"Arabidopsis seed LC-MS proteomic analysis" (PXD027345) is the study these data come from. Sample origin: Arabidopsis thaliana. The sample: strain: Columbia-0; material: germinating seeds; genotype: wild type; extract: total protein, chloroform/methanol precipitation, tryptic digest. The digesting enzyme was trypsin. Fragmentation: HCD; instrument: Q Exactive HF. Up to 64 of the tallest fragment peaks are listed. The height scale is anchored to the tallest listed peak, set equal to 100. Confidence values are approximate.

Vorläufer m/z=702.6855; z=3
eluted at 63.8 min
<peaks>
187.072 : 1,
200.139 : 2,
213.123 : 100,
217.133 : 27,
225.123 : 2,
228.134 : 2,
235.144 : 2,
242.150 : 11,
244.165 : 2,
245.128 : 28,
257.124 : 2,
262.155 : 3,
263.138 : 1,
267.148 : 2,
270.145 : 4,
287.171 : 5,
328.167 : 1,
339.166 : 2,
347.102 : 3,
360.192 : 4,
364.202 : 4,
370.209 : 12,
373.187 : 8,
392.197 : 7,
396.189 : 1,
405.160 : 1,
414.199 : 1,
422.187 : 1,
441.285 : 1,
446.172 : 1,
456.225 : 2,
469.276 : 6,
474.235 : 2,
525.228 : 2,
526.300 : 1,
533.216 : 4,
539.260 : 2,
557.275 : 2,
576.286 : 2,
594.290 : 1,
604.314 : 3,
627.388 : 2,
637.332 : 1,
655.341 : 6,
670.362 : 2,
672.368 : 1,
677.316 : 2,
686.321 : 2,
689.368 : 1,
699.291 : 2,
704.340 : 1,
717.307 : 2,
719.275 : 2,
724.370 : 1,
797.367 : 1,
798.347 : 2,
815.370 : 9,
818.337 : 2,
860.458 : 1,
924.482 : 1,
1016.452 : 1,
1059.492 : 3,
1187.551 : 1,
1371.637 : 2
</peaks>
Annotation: y2+ (213.123), y3+ (360.192), y5+ (604.314), b2+ (242.150), b3+ (370.209), b4+ (469.276), b5+ (526.300), b6+ (655.341), b7+ (815.370), b9+ (1059.492), b10+ (1187.551), b2-NH3+ (225.123), b6-H2O+ (637.332), b7-H2O+ (797.367), b7-NH3+ (798.347), b12-H2O+ (1371.637), a4+ (441.285), int GE (187.072), int QV-CO (200.139), int PF-CO (217.133), int QV (228.134), int PF (245.128), int QQ (257.124), int GEC[Carbamidomethyl] (347.102), int PFQ (373.187), int PFF (392.197), int C[Carbamidomethyl]PF (405.160), int QVGE (414.199), int VGEC[Carbamidomethyl] (446.172), int PFQT (474.235), int C[Carbamidomethyl]PFQ (533.216)
Call: IQQVGEC[Carbamidomethyl]PFQTTIPFFPP
Estimated confidence: 99%
Chemical formula: C99H144N22O27S; Calculated monoisotopic mass: 2105.0292 Da; Backbone bonds with an ion: 11 of 17; Observed mass: 2105.035 Da; Specificity: one end was not made by the enzyme